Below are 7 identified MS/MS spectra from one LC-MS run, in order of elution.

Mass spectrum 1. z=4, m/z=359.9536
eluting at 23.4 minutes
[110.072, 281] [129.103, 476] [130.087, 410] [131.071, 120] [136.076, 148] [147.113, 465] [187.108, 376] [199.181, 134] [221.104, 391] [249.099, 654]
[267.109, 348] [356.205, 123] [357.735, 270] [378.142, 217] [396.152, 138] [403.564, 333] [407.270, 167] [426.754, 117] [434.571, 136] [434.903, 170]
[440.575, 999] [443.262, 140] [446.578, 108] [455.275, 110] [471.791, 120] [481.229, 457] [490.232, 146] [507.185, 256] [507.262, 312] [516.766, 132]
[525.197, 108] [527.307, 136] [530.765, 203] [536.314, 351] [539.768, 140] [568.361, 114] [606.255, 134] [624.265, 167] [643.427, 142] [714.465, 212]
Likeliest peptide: VEHEEVAQRVIK (0.99)
Peak annotations:
ion	m/z
y1-H2O	129.103
y1	147.113
y1-NH3	130.087
y9^2	536.314
y10^3	403.564
H immonium	110.072
y6^2	357.735
int. EHE-H2O	378.142
y6	714.465
b9-H2O^2	530.765
y7^2	407.270
b5	624.265
y5	643.427
b9^2	539.768
int. EHE	396.152
y9-H2O^2	527.307
b5-H2O	606.255
int. AQR	356.205
y8^2	471.791
int. VAQR	455.275
int. EHEE	525.197
y11^3	446.578

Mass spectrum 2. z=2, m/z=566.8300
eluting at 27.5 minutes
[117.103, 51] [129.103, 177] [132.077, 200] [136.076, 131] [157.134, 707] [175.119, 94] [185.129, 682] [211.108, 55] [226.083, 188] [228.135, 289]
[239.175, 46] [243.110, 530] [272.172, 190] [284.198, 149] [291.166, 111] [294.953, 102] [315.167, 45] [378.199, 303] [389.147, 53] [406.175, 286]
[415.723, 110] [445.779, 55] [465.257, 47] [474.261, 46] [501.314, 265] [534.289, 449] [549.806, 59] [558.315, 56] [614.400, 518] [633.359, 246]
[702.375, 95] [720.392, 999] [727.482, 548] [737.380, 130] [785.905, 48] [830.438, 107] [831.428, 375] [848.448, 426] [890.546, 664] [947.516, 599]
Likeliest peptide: NQYILTKPR (0.99)
Peak annotations:
ion	m/z
y7	890.546
y6	727.482
b2	243.110
y5	614.400
b3	406.175
y4	501.314
y2	272.172
b2-NH3	226.083
Y immonium	136.076
y1	175.119
precursor-NH3^2	558.315
y7^2	445.779
b3-NH3	389.147

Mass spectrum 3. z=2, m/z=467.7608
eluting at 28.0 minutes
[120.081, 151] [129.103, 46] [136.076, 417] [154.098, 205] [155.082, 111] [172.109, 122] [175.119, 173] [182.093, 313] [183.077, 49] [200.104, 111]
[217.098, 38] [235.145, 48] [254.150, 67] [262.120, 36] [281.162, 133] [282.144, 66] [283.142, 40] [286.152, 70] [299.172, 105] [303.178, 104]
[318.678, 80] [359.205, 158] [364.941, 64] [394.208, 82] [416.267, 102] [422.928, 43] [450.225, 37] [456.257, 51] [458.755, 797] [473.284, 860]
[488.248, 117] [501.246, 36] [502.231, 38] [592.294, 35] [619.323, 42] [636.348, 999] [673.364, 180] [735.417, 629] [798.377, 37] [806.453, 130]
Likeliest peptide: QAVYGLQR (0.99)
Peak annotations:
ion	m/z
y5	636.348
y4	473.284
precursor-H2O^2	458.755
y6	735.417
Y immonium	136.076
b2-H2O	182.093
y1	175.119
b3-H2O	281.162
y7	806.453
a2	172.109
b2	200.104
b3	299.172
y2	303.178
y3	416.267
y5^2	318.678
y2-NH3	286.152
b3-NH3	282.144
y4-NH3	456.257
b2-NH3	183.077
y5-NH3	619.323
b5-NH3	502.231
b5-H2O	501.246

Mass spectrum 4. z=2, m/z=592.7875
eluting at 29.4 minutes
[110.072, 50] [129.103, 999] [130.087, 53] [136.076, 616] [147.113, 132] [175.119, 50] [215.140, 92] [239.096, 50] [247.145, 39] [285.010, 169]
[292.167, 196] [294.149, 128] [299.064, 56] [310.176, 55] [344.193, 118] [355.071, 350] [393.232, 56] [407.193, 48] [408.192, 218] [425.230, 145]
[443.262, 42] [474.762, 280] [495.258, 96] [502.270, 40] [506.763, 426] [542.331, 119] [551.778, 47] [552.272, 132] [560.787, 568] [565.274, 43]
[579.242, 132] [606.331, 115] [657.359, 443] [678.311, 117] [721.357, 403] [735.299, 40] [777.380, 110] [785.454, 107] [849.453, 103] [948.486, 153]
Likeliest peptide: GDYKDVVNM(+15.99)K (0.99)
Peak annotations:
ion	m/z
y1-H2O	129.103
Y immonium	136.076
precursor-CH4SO^2	560.787
y6-CH4SO	657.359
y8^2	506.763
y6	721.357
y8-CH4SO^2	474.762
y3	408.192
y7^2	425.230
y1	147.113
b5	579.242
y2	294.149
y5-CH4SO	542.331
y3-CH4SO	344.193
b6	678.311
y5	606.331
b7	777.380
y7-CH4SO	785.454
y7	849.453
y7-CH4SO^2	393.232
y1-NH3	130.087
int. DYK	407.193
y4-CH4SO	443.262

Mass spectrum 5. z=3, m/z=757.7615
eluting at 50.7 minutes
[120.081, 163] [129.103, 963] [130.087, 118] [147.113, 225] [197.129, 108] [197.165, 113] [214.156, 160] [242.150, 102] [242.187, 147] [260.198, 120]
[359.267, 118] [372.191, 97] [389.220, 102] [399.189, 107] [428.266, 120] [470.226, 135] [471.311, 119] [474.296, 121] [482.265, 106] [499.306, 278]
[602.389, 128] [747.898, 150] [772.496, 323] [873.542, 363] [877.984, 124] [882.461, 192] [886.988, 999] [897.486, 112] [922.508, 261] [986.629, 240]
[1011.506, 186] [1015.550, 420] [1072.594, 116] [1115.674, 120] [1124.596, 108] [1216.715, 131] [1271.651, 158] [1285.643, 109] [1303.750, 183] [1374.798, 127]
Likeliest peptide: KIWAPTAEASTELTGLKDVIK (0.99)
Peak annotations:
ion	m/z
y17^2	886.988
y1-H2O	129.103
y19^2	1015.550
y8	873.542
y7	772.496
b4	499.306
y18^2	922.508
y9	986.629
y1	147.113
y12	1303.750
b2	242.187
int. PTAEA	470.226
y11	1216.715
y5	602.389
y13	1374.798
y17-H2O^2	877.984
y4	474.296
y10	1115.674
y2	260.198
b3	428.266
a4	471.311
y3	359.267
y1-NH3	130.087
b8	897.486
b12	1285.643
int. PTAE	399.189

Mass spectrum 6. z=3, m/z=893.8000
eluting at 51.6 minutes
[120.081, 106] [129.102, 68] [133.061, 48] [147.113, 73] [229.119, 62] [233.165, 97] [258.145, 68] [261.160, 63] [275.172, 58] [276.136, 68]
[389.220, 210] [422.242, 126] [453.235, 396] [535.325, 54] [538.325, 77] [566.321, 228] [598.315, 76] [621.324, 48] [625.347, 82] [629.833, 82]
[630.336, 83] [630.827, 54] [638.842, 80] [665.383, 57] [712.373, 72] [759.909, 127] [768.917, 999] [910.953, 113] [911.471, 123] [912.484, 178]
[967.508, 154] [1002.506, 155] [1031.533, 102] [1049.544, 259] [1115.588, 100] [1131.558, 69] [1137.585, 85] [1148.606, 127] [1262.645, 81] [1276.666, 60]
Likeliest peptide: (+42.01)-KDVGLSDEEKLFQVHTFEIFQK (0.85)
Peak annotations:
ion	m/z
y12^2	768.917
y8	1049.544
int. LFQ	389.220
y7	912.484
y12-H2O^2	759.909
y9	1148.606
y3	422.242
F immonium	120.081
y8-H2O	1031.533
int. LF-CO	233.165
y10-H2O^2 iso1	630.336
y10-H2O^2	629.833
y10^2	638.842
y1	147.113
y11^2	712.373
a2	258.145
y1-H2O	129.102
int. FQ	276.136
int. LF	261.160
y10	1276.666
y2	275.172
y4	535.325

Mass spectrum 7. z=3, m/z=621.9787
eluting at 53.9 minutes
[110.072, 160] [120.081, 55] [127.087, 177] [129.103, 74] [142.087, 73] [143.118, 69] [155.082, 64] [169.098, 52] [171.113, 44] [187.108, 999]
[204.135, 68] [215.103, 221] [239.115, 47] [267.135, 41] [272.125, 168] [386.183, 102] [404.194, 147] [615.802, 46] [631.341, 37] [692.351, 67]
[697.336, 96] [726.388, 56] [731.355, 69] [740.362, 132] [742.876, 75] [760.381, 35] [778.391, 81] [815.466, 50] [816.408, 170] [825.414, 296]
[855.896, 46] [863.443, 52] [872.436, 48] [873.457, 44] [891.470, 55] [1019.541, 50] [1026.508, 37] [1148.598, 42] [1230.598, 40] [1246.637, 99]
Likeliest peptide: DVGLSDEEKLFQVHTF (0.99)
Peak annotations:
ion	m/z
a2	187.108
y14^2	825.414
b2	215.103
y14-H2O^2	816.408
b3	272.125
H immonium	110.072
y3	404.194
y12^2	740.362
y3-H2O	386.183
y6	778.391
int. GL-CO	143.118
y12-H2O^2	731.355
y7	891.470
F immonium	120.081
int. HT	239.115
y7-H2O	873.457
int. GL	171.113
y2	267.135
y6-H2O	760.381

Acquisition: The biological material was derived from Homo sapiens. Fragmented by HCD.